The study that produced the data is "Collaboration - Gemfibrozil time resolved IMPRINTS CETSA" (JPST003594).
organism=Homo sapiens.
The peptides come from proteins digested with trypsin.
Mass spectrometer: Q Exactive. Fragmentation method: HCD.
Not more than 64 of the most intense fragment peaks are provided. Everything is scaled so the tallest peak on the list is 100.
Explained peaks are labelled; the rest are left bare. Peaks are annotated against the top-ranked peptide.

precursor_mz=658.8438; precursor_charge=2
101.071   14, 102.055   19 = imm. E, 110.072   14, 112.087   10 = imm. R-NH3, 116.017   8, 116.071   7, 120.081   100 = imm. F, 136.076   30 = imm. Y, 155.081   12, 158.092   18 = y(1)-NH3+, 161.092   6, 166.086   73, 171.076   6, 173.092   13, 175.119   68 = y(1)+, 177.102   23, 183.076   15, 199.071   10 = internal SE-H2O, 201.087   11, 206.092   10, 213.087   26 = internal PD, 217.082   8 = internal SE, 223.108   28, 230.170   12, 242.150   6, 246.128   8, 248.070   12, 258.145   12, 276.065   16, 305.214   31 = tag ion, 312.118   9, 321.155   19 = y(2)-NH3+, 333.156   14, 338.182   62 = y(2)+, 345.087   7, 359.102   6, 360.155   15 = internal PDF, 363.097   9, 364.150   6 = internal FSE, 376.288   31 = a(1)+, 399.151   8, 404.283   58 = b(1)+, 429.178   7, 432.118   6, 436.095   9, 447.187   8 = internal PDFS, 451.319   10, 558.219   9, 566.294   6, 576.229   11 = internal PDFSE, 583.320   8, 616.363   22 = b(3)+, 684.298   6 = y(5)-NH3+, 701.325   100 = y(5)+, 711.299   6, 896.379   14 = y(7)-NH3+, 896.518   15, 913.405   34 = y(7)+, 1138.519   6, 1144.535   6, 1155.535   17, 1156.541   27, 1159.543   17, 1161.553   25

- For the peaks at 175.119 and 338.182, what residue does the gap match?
  The two peaks differ by 163.063; this matches tyrosine (Y), residue mass 163.063.

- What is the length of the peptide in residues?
  8 residues long.

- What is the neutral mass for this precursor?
  First m/z − 1.00728, then × 2: 1315.673 Da.

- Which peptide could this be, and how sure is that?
  [+304.2071]-VPDFSEYR [0.95]